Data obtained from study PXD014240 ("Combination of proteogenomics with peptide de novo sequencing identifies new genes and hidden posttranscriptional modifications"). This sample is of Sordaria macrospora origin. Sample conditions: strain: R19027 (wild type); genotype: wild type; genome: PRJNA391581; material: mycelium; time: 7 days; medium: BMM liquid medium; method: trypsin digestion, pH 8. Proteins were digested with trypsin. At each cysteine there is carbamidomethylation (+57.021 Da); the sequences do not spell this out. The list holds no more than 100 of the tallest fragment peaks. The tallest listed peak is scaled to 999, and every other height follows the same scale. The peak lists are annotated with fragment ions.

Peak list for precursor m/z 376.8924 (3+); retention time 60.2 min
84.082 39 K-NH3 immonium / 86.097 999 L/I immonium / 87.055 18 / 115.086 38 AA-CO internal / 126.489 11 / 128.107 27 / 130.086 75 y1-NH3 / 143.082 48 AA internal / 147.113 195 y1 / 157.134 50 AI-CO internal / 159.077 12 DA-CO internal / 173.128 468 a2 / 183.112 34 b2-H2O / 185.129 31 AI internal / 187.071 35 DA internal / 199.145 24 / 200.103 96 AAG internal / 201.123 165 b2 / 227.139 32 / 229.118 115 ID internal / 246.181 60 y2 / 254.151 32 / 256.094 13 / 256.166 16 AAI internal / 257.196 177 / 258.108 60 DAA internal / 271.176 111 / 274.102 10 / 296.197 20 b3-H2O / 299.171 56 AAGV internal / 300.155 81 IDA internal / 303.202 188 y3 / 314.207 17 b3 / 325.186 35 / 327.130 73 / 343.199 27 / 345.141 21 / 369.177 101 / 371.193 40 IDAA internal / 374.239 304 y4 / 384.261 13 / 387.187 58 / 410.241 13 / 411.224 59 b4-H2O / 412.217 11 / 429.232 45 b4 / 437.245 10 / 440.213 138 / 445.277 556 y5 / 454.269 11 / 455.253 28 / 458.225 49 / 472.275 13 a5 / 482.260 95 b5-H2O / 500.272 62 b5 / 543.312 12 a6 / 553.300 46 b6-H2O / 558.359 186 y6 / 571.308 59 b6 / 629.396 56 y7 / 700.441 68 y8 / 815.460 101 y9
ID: SIIDAAIAAGVK
How sure: secure
Molecular formula: C50H89N13O16 | Share of listed intensity explained: 82% | Bonds covered: 10 of 11 | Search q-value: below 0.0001 | Precursor neutral mass: 1127.655 Da | Stretches of unproven order: S1-I2